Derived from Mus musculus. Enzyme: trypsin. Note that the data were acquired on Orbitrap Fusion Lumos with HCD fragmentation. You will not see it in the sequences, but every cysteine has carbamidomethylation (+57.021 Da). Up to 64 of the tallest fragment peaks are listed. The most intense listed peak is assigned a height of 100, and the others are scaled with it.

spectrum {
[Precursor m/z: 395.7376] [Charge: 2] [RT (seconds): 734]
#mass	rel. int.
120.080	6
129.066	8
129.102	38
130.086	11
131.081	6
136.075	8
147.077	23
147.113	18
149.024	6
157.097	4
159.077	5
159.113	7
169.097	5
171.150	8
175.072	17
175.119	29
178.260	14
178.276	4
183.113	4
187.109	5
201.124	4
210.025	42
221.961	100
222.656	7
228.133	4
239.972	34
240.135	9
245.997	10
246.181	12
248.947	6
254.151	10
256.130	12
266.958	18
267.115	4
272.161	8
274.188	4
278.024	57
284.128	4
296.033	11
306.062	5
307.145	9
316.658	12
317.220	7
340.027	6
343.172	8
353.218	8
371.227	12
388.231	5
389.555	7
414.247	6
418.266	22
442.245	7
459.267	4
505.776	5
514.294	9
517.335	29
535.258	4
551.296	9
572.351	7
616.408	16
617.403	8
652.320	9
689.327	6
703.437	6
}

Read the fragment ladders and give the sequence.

A neutral mass of 789.461 Da follows from the precursor at m/z 395.7376 with charge 2+.

For the y series, read from the C-terminus and start from water plus a proton (19.018):
y1 147.113: +128.095 = K
y2 246.181: +99.068 = V
y3 317.220: +71.039 = A
y4 418.266: +101.046 = T
y5 517.335: +99.069 = V
y6 616.408: +99.073 = V
y7 703.437: +87.029 = S
Beyond the last y ion, up to the whole peptide (MH+): 87.03 = S

For the matched peptide, SSVVTAVK, the calculated mass is 789.460 Da.

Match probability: 99%
Annotation:
m/z 129.102: y1-H2O+
m/z 517.335: y5+
m/z 147.077: a2+
m/z 418.266: y4+
m/z 147.113: y1+
m/z 175.072: b2+
m/z 616.408: y6+
m/z 246.181: y2+
m/z 256.130: b3-H2O+
m/z 371.227: int VVTA
m/z 130.086: y1-NH3+
m/z 254.151: int VTA-H2O
m/z 272.161: int VTA
m/z 317.220: y3+
m/z 703.437: y7+
m/z 201.124: y4-NH3++